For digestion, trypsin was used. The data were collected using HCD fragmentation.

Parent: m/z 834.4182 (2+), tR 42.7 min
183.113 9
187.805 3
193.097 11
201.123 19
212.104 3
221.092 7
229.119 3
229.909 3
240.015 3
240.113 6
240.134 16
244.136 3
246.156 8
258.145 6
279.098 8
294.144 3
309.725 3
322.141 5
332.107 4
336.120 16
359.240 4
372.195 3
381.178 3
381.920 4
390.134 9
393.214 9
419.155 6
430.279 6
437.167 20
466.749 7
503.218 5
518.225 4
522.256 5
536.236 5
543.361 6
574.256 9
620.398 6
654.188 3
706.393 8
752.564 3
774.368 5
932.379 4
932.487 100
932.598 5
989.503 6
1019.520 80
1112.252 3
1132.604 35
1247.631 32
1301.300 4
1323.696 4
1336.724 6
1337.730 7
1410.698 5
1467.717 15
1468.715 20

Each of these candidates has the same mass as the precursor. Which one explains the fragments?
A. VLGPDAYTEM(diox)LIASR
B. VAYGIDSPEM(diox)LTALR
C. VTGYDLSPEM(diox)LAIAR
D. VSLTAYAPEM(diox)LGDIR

The answer is C.

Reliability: fairly high, 90%
Peak annotations: b2-H2O at 183.113, GY-CO internal at 193.097, b2 at 201.123, GY internal at 221.092, DL internal at 229.119, b3-H2O at 240.134, y2 at 246.156, b3 at 258.145, YD internal at 279.098, TGY internal at 322.141, GYD internal at 336.120, y3 at 359.240, PEM(diox) internal at 390.134, y4 at 430.279, TGYD internal at 437.167, y8++ at 466.749, PEM(diox)L internal at 503.218, b5-H2O at 518.225, b5 at 536.236, y5 at 543.361, PEM(diox)LA internal at 574.256, y6 at 706.393, y8 at 932.487, y9 at 1019.520, y10 at 1132.604, y11 at 1247.631, y12 at 1410.698, y13 at 1467.717, y13 M+1 at 1468.715